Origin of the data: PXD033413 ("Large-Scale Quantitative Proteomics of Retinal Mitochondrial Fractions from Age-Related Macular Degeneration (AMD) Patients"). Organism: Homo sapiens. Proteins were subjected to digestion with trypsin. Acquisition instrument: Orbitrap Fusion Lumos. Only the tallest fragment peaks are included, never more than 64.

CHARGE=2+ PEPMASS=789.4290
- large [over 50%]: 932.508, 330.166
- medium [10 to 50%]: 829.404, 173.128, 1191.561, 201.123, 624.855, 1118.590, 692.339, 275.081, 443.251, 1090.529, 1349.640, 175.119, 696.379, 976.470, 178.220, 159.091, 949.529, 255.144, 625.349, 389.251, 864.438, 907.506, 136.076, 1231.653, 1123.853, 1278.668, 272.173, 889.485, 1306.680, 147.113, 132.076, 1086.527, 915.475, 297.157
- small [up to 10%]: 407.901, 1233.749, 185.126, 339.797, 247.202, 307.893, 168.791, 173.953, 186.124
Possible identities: {"SLELWPRPQQAPR": "near certain, 99%"}
Modified residues: none | Chemical formula: C71H112N22O19 | Bonds covered: 7 of 12 | Protein: Hormone-sensitive lipase (LIPE, Q05469) | Species: Homo sapiens | Observed mass: 1576.843 Da | Stretches of unproven order: S1-L2, P6-R7, P8-A11
Peak annotations:
175.119 y1+
272.173 y2+
696.379 y6+
949.529 y8+
624.855 y10++
201.123 b2+
330.166 b3+
443.251 b4+
1306.680 b11+
255.144 y2-NH3+
932.508 y8-NH3+
1118.590 y9-NH3+
1231.653 y10-NH3+
173.128 a2+
297.157 int(QAP)
159.091 W immonium
Likely also present: NC[+57.0215]LTNFHGMDLTR/2 at m/z 789.86, with b2+ 275.081, y3+ 389.251, y6+ 692.339, y7+ 829.404, y8+ 976.470, y10+ 1191.561